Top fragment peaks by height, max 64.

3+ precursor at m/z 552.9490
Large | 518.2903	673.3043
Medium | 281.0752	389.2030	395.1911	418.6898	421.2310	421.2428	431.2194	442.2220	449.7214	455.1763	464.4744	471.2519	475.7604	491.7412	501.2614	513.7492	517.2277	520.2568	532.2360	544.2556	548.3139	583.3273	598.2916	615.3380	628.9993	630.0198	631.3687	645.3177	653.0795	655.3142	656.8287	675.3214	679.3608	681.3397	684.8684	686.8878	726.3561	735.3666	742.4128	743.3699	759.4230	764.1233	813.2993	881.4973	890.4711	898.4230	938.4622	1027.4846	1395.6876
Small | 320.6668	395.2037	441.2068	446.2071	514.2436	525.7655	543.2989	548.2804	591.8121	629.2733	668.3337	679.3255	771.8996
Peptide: (cam)-GWKDEPQQIPHHK (prob. 80%); alternatively GWK(cam)DEPQQIPHHK (prob. 5%)
Labelled peaks (best match):
m/z 518.2903: y4
m/z 673.3043: b5
m/z 898.4230: b7
m/z 631.3687: y5
m/z 742.4128: y6-NH3
m/z 421.2310: y3
m/z 513.7492: b8^2
m/z 501.2614: y4-NH3
m/z 759.4230: y6
m/z 544.2556: b4
m/z 548.2804: y9-H2O^2
m/z 771.8996: y12^2

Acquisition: The sample is from Arabidopsis thaliana. Recorded for this sample: material: seedlings; time: 10 days; extract: anti-GFP immunoprecipitation. Proteolysis was carried out with trypsin. The measurements used timsTOF Pro as the mass spectrometer and CID for fragmentation.